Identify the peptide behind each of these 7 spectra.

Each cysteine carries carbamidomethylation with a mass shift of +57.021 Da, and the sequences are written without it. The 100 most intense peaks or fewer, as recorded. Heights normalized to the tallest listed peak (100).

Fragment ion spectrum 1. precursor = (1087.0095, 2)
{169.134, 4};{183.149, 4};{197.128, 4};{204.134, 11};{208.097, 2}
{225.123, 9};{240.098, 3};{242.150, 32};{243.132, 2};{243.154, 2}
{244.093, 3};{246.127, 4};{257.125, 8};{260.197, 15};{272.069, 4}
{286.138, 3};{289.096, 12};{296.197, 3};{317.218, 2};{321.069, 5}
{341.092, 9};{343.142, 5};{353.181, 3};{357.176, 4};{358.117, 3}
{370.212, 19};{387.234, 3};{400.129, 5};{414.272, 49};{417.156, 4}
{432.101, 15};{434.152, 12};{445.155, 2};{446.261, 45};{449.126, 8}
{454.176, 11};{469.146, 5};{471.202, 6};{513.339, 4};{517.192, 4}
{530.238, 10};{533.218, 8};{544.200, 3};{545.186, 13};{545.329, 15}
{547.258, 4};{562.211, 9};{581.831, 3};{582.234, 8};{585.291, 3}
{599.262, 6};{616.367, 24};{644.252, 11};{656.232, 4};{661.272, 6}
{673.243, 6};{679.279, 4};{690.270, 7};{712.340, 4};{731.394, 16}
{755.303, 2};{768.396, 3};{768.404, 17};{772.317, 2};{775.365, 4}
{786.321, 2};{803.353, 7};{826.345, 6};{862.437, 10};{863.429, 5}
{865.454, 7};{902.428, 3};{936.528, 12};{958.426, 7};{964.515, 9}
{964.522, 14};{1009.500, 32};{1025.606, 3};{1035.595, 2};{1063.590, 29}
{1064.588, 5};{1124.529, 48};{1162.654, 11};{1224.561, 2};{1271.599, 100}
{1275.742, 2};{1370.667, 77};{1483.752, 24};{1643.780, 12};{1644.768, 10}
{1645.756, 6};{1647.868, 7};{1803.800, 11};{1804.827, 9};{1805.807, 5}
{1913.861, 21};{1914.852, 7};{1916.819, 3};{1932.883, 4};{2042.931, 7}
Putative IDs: {"LQQCCIVFDFMDAVGELK": "99%"}
Mods: only the fixed ones
Fragment annotation: 1271.599 y11 | 1370.667 y12 | 1124.529 y10 | 446.261 y4 | 242.150 b2 | 1009.500 y9 | 616.367 y6 | 1483.752 y13 | 370.212 b3 | 731.394 y7 | 545.329 y5 | 260.197 y2 | 1643.780 y14 | 434.152 int(CCI) | 289.096 int(QC) | 1803.800 y15 | 862.437 y8 | 530.238 b4 | 562.211 int(QCCI) | 225.123 b2-NH3 | 533.218 int(CCIV) | 449.126 int(QCC) | 257.125 int(QQ) | 803.353 b6 | 690.270 b5 | 673.243 b5-NH3 | 321.069 int(CC) | 775.365 a6 | 357.176 int(AVGE) | 417.156 int(QQC) | 353.181 b3-NH3 | 286.138 int(DAV) | 902.428 b7 | 243.154 b2 13C | 786.321 b6-NH3 | 243.132 int(EL)

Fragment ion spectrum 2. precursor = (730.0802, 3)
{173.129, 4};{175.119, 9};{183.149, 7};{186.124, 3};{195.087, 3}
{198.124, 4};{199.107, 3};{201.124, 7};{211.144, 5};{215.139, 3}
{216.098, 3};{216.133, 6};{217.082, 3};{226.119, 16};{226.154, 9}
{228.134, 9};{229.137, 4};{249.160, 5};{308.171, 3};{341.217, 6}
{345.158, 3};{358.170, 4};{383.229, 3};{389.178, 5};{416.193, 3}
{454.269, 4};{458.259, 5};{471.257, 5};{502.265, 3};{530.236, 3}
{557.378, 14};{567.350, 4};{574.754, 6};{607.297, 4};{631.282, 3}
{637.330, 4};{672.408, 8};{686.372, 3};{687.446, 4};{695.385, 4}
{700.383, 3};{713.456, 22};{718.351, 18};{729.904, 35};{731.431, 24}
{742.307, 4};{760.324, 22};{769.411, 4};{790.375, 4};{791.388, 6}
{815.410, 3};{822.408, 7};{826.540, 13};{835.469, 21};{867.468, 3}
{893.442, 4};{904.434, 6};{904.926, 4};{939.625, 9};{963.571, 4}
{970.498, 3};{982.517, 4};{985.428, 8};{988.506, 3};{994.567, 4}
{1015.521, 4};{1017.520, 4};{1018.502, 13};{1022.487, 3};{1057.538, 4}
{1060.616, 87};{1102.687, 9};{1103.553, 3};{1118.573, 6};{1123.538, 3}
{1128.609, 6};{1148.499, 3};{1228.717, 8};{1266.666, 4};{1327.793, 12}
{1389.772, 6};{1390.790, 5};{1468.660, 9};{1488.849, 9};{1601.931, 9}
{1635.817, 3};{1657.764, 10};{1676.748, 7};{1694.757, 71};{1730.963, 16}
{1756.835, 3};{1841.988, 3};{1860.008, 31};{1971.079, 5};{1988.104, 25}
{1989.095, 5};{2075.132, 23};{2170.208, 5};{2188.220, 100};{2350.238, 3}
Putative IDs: {"LSKEELVSEIPKYDGLIVR": "99%"}
Mods: none
Fragment annotation: 2188.220 precursor | 1060.616 y9 | 1860.008 y16 | 1988.104 y17 | 2075.132 y18 | 835.469 y7 | 1730.963 y15 | 557.378 y5 | 175.119 y1 | 1488.849 y13 | 1601.931 y14 | 672.408 y6 | 201.124 b2 | 1389.772 y12 | 1128.609 b10 | 1989.095 y17 13C | 458.259 b4 | 1971.079 y17-NH3 | 994.567 y17 2+ | 695.385 y12 2+ | 1015.521 b9 | 963.571 y8 | 173.129 a2 | 700.383 b6 | 686.372 y12-H2O 2+ | 1841.988 y16-H2O

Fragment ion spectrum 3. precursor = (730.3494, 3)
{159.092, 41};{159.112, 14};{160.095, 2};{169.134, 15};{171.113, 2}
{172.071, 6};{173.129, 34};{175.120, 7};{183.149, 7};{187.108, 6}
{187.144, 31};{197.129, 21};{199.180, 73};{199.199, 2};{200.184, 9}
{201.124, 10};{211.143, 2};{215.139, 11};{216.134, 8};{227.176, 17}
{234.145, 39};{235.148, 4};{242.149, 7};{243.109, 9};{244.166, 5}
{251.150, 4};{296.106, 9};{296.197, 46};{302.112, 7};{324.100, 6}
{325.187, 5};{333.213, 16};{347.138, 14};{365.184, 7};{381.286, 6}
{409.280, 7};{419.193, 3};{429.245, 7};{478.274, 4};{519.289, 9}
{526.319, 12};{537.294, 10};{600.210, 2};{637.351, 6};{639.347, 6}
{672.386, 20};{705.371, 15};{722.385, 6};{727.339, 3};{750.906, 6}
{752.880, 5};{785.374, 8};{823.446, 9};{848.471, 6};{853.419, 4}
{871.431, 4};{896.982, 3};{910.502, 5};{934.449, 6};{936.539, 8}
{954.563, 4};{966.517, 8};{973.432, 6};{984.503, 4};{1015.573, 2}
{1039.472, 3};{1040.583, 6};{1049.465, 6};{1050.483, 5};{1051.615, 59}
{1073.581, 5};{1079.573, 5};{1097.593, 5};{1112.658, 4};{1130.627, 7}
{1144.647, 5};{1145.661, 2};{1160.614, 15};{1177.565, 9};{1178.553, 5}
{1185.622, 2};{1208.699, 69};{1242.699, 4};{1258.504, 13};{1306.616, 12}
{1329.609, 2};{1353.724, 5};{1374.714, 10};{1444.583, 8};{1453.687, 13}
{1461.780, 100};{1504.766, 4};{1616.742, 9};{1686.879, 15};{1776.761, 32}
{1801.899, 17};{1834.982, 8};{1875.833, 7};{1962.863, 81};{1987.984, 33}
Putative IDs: {"LISVCYFEKDNDWWVSK": "99%"}
Mods: only the fixed ones
Fragment annotation: 1962.863 y15 | 199.180 a2 | 296.197 b3-H2O | 159.092 imm. W | 234.145 y2 | 1776.761 y13 | 227.176 b2 | 333.213 y3 | 705.371 y5 | 347.138 int(SVC) | 1453.687 y11 | 1306.616 y10 | 519.289 y4 | 200.184 a2 13C | 1177.565 y9 | 1616.742 y12 | 216.134 y2-H2O | 1875.833 y14 | 934.449 y7 | 1049.465 y8 | 973.432 y15-NH3 2+ | 235.148 y2 13C | 727.339 y11 2+ | 160.095 imm. W 13C | 600.210 int(CYFE)

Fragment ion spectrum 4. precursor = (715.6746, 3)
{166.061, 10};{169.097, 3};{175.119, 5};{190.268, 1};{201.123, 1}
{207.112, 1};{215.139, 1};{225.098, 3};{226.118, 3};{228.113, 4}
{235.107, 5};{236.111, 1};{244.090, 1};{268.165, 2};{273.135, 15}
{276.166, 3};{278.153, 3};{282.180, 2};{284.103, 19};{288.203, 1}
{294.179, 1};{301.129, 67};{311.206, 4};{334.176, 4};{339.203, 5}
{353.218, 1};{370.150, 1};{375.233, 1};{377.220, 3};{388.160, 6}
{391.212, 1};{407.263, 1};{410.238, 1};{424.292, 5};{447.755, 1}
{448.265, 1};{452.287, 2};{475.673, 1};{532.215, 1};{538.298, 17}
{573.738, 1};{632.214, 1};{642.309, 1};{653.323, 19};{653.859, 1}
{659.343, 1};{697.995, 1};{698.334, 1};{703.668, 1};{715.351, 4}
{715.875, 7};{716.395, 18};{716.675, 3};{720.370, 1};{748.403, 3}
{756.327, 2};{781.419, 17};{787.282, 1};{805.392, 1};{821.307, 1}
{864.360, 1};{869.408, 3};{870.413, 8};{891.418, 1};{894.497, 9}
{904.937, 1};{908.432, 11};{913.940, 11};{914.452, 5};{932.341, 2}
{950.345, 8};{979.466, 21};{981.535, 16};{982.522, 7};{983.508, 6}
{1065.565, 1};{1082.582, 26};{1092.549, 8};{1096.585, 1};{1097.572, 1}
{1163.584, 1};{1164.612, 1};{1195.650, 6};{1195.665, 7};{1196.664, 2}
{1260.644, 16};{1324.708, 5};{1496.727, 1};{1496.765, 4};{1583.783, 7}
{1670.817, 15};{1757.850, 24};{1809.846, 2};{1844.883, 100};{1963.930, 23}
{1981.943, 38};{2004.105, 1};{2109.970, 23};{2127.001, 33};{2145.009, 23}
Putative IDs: {"YHSSSSGDELTSLKDYVTR": "99%"}
Mods: none
Fragment annotation: 1844.883 y17 | 301.129 b2 | 1981.943 y18 | 1082.582 y9 | 1757.850 y16 | 1963.930 y18-H2O | 2145.009 precursor | 653.323 y5 | 538.298 y4 | 781.419 y6 | 981.535 y8 | 1670.817 y15 | 273.135 a2 | 913.940 y17-H2O 2+ | 894.497 y7 | 950.345 b9 | 1583.783 y14 | 1195.665 y10 | 388.160 b3 | 175.119 y1 | 1324.708 y11 | 1496.765 y13 | 225.098 int(HS) | 276.166 y2 | 932.341 b9-H2O | 1196.664 y10 13C | 573.738 b11-H2O 2+ | 370.150 b3-H2O | 447.755 y7 2+ | 720.370 y12 2+ | 532.215 b10 2+ | 653.859 y11-H2O 2+ | 821.307 b8 | 391.212 y6 2+ | 215.139 int(LT) | 375.233 y3 | 475.673 b9 2+ | 201.123 int(SL)

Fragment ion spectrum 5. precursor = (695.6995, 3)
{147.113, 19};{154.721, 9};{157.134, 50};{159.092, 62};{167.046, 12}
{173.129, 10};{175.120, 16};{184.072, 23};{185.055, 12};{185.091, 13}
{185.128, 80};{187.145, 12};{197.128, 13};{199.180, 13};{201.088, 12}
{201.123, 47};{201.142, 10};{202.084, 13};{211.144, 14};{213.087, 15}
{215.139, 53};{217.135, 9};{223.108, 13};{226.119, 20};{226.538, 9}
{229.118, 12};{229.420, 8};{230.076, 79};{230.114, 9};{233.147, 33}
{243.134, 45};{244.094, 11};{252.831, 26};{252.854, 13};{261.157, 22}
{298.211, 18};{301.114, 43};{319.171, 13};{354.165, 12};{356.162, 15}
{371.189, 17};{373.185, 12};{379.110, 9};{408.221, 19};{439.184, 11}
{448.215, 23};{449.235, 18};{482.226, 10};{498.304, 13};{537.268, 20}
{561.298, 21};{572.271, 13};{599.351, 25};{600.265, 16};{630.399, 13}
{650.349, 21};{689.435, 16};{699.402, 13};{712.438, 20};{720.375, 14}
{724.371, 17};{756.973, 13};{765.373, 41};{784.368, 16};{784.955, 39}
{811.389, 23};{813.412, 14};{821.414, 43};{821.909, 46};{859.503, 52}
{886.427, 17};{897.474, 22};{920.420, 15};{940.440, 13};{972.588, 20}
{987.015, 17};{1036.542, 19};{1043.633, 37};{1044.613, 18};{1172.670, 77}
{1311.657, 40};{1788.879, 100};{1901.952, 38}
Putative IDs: {"NDAELEQIEAIFLTLTHK": "99%"}
Mods: none
Fragment annotation: 230.076 b2 | 1172.670 y10 | 859.503 y7 | 301.114 b3 | 1043.633 y9 | 599.351 y5 | 712.438 y6 | 972.588 y8 | 147.113 y1 | 371.189 int(LEQ) | 498.304 y4 | 202.084 a2

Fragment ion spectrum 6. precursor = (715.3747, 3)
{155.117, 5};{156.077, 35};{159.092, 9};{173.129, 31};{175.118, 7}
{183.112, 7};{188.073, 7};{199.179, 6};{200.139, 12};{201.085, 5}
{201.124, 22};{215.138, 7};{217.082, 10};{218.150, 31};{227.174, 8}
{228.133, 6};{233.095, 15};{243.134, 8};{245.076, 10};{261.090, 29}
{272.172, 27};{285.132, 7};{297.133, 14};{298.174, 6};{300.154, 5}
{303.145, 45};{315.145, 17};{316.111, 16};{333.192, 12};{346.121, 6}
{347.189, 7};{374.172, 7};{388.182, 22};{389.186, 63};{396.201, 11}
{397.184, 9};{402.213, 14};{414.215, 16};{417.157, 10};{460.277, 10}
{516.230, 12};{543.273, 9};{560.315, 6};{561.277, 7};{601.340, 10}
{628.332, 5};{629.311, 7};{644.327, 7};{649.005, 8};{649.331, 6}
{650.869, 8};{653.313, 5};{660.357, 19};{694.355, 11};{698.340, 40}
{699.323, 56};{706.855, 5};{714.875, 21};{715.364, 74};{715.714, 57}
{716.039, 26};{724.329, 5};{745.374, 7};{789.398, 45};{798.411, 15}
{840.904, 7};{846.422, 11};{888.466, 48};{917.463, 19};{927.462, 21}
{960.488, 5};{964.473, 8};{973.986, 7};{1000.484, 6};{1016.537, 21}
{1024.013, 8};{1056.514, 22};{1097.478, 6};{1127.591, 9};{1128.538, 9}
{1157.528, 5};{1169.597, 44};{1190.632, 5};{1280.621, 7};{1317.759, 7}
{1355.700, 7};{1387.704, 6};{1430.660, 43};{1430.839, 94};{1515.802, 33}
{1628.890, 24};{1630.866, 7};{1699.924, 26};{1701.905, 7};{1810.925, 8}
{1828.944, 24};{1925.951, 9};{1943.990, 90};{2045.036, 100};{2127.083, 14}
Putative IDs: {"VTDEAIKNEQKVEAELEAK": "99%"}
Mods: none
Fragment annotation: 2045.036 y18 | 1943.990 y17 | 888.466 y8 | 789.398 y7 | 1515.802 y13 | 218.150 y2 | 173.129 a2 | 1699.924 y15 | 1628.890 y14 | 1828.944 y16 | 201.124 b2 | 660.357 y6 | 316.111 int(DEA) | 200.139 y2-H2O | 516.230 b5 | 694.355 y12 2+ | 460.277 y4 | 1127.591 y10-NH3 | 1128.538 b10 | 629.311 b6 | 1355.700 b12 | 347.189 y3 | 183.112 b2-H2O | 1387.704 y12 | 1000.484 b9 | 628.332 y11-H2O 2+ | 300.154 int(VEA)

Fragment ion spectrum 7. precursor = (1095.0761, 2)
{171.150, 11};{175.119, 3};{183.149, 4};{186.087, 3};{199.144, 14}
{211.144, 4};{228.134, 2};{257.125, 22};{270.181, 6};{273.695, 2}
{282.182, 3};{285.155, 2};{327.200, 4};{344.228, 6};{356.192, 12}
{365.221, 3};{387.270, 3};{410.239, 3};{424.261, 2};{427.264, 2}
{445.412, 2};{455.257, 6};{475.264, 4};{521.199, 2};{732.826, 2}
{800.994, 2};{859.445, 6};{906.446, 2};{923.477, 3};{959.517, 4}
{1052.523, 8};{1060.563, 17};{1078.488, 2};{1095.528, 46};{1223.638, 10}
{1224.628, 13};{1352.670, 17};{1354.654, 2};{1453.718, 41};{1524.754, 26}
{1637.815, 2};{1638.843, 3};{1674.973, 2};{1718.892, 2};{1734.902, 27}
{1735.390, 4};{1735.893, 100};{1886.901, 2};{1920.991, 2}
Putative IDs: {"VVAGQPLATEYTSENLELVR": "99%"}
Mods: none
Fragment annotation: 1453.718 y12 | 1734.902 y15 | 1524.754 y13 | 257.125 int(AGQ) | 1060.563 y9 | 1352.670 y11 | 199.144 b2 | 356.192 int(VAGQ) | 171.150 a2 | 1223.638 y10 | 859.445 y15-NH3 2+ | 270.181 b3 | 455.257 b5 | 327.200 b4 | 183.149 int(PL-CO) | 211.144 int(PL) | 959.517 y8 | 387.270 y3 | 186.087 int(GQ) | 175.119 y1 | 282.182 int(PLA) | 410.239 int(QPLA) | 427.264 a5 | 228.134 int(NL)

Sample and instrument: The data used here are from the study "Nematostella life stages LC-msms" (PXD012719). Species of origin: Nematostella vectensis. The protein sample was treated with trypsin for digestion. For these measurements the instrument was Q Exactive. The software merged each recognised isotope cluster into one peak at charge 1.